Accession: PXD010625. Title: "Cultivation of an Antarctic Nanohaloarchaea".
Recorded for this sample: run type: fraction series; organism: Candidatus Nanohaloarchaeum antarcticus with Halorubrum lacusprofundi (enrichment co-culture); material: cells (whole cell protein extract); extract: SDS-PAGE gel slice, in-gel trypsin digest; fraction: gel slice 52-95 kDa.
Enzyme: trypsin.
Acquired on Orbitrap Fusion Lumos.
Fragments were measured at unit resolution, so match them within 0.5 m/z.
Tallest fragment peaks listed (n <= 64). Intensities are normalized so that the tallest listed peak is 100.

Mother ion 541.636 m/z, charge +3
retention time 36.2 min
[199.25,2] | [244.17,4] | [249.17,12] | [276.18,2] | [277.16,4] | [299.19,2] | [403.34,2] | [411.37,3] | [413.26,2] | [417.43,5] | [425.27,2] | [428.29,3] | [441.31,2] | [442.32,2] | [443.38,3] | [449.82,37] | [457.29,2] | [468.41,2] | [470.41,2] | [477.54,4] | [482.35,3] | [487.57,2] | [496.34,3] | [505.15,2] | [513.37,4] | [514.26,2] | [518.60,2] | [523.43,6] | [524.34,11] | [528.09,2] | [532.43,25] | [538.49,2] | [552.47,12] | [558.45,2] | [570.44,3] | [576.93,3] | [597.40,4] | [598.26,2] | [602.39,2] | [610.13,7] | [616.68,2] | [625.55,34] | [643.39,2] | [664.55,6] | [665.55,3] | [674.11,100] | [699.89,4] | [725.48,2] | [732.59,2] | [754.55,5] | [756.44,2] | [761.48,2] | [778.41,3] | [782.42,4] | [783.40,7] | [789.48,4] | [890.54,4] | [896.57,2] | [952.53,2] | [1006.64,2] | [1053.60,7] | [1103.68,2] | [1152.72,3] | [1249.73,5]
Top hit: LYPPVYTLFREPK (0.99)
Modifications: none
Chemical formula: C80H119N17O19
Calculated monoisotopic mass: 1621.8868 Da
Matched intensity: 57%
Bonds covered: 7 of 12
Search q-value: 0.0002
Neutral mass: 1621.886 Da
Stretches of unproven order: L1-Y2, L8-E11, P12-K13
Peak labels: 244.17 (y2), 249.17 (a2), 277.16 (b2), 449.82 (y11+++), 552.47 (b5-H2O), 570.44 (b5), 576.93 (y9++), 625.55 (y10++), 674.11 (y11++), 789.48 (y6), 890.54 (y7), 1053.60 (y8), 1152.72 (y9), 1249.73 (y10)